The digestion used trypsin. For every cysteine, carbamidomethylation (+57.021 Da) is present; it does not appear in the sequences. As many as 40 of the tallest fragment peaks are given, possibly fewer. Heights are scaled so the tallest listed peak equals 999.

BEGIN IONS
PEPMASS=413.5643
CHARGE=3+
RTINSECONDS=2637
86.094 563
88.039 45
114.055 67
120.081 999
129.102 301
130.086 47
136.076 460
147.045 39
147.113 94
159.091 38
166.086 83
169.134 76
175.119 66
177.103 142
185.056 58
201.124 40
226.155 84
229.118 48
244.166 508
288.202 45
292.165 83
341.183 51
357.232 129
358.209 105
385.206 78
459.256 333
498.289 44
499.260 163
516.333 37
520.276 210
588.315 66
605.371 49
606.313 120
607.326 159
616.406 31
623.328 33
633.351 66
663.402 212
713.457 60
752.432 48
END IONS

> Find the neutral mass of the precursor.
1237.671 Da, i.e. (m/z − 1.00728) × 3.

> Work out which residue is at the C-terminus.
That is lysine (K).

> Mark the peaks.
mz,ion
147.113,y1 +K
244.166,y2 +P
358.209,y3 +N
459.256,y4 +T
292.165,b2 +YK
520.276,b4 +ID
129.102,y1-H2O
130.086,y1-NH3
226.155,y2-H2O
341.183,y3-NH3
588.315,y5-H2O
201.124,internal-ID-CO
229.118,internal-ID
86.094,L/I immonium
88.039,D immonium
120.081,F immonium
136.076,Y immonium

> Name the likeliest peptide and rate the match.
YKIDIFTNPK - near certain

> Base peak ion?
Identity of m/z 120.081: F immonium - the immonium ion of phenylalanine.

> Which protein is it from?
Heat shock protein Hsp88 (SMACR_01721, A0A8S8ZYJ1), residues 251 to 260.

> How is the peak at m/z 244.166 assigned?
The peak at m/z 244.166 is y2: the last 2 residues (PK), charge 1+.